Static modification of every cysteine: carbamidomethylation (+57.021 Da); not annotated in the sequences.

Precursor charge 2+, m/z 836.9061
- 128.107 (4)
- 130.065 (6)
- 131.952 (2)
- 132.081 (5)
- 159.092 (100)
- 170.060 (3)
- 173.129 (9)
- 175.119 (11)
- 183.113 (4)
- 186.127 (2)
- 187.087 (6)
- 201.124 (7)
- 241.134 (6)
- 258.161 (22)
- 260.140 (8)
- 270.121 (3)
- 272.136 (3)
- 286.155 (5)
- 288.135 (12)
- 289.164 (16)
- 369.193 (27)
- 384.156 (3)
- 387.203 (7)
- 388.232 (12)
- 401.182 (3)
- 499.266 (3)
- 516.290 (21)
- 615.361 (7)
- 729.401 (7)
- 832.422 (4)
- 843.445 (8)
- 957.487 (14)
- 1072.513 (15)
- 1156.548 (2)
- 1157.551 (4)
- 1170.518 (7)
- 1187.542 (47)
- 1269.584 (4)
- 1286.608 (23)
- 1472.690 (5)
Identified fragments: {"175.119": "y1+", "289.164": "y2+", "388.232": "y3+", "516.290": "y4+", "615.361": "y5+", "729.401": "y6+", "843.445": "y7+", "957.487": "y8+", "1072.513": "y9+", "1187.542": "y10+", "1286.608": "y11+", "1472.690": "y12+", "201.124": "b2+", "387.203": "b3+", "272.136": "y2-NH3+", "499.266": "y4-NH3+", "1170.518": "y10-NH3+", "1269.584": "y11-NH3+", "183.113": "b2-H2O+", "369.193": "b3-H2O+", "173.129": "a2+", "258.161": "internal WV-CO", "260.140": "internal TW-CO", "286.155": "internal WV", "288.135": "internal TW", "401.182": "internal WVD", "159.092": "imm(W)"}
Best match: VTWVDDNNNVQVNR (99%)
Mods: none; Error: +0.7 ppm; Intensity explained: 89%; Backbone bonds with an ion: 12 of 13; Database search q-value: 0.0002; Neutral mass: 1671.798 Da

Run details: Protease for the digest: trypsin. Acquired on Q Exactive HF with HCD.